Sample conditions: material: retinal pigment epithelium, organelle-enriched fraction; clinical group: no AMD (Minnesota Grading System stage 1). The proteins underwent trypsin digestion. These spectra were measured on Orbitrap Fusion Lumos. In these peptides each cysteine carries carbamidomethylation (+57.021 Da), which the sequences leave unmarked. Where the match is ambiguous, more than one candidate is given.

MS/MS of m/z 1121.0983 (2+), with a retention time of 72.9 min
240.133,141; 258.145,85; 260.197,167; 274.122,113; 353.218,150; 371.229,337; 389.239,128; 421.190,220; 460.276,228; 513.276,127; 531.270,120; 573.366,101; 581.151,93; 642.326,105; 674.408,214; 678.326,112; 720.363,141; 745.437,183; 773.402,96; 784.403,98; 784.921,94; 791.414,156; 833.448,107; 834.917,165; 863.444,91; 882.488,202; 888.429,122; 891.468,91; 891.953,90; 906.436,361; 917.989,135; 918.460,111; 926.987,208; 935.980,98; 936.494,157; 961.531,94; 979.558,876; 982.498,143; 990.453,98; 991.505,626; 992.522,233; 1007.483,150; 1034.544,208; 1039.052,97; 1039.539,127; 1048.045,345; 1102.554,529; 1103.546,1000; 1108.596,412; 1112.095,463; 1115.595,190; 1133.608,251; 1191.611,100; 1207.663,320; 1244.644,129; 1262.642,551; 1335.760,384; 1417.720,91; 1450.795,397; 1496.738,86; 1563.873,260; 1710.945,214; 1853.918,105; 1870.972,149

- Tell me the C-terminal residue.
  K, lysine.

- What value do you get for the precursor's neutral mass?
  A neutral mass of 2240.182 Da follows from (m/z − 1.00728) × 2.

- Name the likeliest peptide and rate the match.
  EKLCFLDKVEPHATIAEIK 99%

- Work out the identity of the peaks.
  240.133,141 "b2-H2O"; 258.145,85 "b2"; 260.197,167 "y2"; 274.122,113 "LC internal"; 353.218,150 "b3-H2O"; 371.229,337 "b3"; 389.239,128 "y3"; 421.190,220 "LCF internal"; 460.276,228 "y4"; 513.276,127 "?"; 531.270,120 "?"; 573.366,101 "y5"; 581.151,93 "?"; 642.326,105 "?"; 674.408,214 "y6"; 678.326,112 "b5"; 720.363,141 "?"; 745.437,183 "y7"; 773.402,96 "b6-H2O"; 784.403,98 "b13++"; 784.921,94 "?"; 791.414,156 "b6"; 833.448,107 "?"; 834.917,165 "b14++"; 863.444,91 "?"; 882.488,202 "?"; 888.429,122 "b7-H2O"; 891.468,91 "b15++"; 891.953,90 "?"; 906.436,361 "b7"; 917.989,135 "b16-H2O++"; 918.460,111 "b16-NH3++"; 926.987,208 "b16++"; 935.980,98 "y16++"; 936.494,157 "?"; 961.531,94 "y9-H2O"; 979.558,876 "y9"; 982.498,143 "b17-H2O++"; 990.453,98 "?"; 991.505,626 "b17++"; 992.522,233 "y17++"; 1007.483,150 "?"; 1034.544,208 "b8"; 1039.052,97 "b18-H2O++"; 1039.539,127 "b18-NH3++"; 1048.045,345 "b18++"; 1102.554,529 "?"; 1103.546,1000 "?"; 1108.596,412 "y10"; 1112.095,463 "p-H2O++"; 1115.595,190 "b9-H2O"; 1133.608,251 "b9"; 1191.611,100 "?"; 1207.663,320 "y11"; 1244.644,129 "b10-H2O"; 1262.642,551 "b10"; 1335.760,384 "y12"; 1417.720,91 "?"; 1450.795,397 "y13"; 1496.738,86 "b12"; 1563.873,260 "y14"; 1710.945,214 "y15"; 1853.918,105 "y16-NH3"; 1870.972,149 "y16"